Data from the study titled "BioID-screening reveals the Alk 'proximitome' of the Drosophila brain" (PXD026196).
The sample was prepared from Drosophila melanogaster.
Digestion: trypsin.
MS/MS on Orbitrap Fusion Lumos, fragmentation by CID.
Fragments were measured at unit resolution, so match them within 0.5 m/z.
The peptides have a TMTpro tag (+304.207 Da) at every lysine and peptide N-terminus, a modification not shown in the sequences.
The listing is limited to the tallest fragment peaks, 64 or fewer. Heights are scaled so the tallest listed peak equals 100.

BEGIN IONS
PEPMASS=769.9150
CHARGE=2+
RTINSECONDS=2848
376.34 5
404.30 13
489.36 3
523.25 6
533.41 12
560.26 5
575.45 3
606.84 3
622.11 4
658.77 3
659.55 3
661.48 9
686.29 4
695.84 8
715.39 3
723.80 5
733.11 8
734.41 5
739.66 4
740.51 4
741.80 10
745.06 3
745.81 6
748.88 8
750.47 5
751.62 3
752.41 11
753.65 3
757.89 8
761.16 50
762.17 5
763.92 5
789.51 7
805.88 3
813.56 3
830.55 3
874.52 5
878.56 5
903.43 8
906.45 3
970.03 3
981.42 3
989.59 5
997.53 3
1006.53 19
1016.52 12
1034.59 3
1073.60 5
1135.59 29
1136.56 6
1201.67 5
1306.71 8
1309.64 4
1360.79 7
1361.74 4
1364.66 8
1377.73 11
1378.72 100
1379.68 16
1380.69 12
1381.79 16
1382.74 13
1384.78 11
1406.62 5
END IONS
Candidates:
1. VEQQNLGQYR: 0.99
Modifications: only the fixed ones; Molecular formula: C60[13C]7H108N18[15N]2O21; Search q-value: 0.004; Protein match: Terribly reduced optic lobes, isoform BD (trol, A0ACD4DAU3); Observed mass: 1537.815 Da; Order not fixed by the main ion series: none
Peak annotations:
523.25,y4
750.47,y6 +NL
878.56,y7 +Q
1006.53,y8 +Q
1135.59,y9 +E
404.30,b1 +V
533.41,b2 +E
661.48,b3 +Q
789.51,b4 +Q
903.43,b5 +N
1016.52,b6 +L
1073.60,b7 +G
1201.67,b8 +Q
1364.66,b9 +Y
989.59,y8-NH3
376.34,a1
761.16,precursor-H2O++
1136.56,y9 13C